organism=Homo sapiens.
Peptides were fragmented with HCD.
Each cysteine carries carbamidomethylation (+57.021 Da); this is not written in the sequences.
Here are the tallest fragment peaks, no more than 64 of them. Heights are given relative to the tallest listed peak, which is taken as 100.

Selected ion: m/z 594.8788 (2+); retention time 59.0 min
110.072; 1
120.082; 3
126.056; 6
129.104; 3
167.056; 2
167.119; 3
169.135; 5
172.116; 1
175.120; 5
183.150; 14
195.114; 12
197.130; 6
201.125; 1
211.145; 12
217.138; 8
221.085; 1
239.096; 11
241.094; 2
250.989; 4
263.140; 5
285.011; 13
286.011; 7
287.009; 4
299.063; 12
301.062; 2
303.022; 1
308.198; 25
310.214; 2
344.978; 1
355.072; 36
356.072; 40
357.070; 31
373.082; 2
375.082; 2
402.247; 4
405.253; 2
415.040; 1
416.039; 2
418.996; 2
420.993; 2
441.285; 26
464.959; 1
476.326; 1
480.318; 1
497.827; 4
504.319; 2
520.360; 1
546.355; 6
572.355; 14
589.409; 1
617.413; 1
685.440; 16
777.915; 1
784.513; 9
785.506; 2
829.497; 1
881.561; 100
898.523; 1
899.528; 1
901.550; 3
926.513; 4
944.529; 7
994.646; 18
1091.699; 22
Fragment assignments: 881.561 y9, 441.285 y9^2, 308.198 b3, 1091.699 y11, 994.646 y10, 685.440 y7, 572.355 y6, 183.150 int(PL-CO), 211.145 int(PL), 195.114 b2, 784.513 y8, 197.130 int(PV), 546.355 y11^2, 175.120 y1, 169.135 int(PV-CO), 497.827 y10^2, 402.247 y4, 167.119 a2, 901.550 b10, 310.214 int(LPV), 504.319 b5, 405.253 b4, 476.326 a5, 480.318 int(PVLGL)
Candidates, best first:
1. PPLPVLGLGGLR 99%
Error: +3.4 ppm | From protein: Dual specificity protein phosphatase 6 (DUSP6, Q16828) | Protein positions: 160-171 | Species: Homo sapiens | Precursor neutral mass: 1187.743 Da | Stretches of unproven order: G7-L8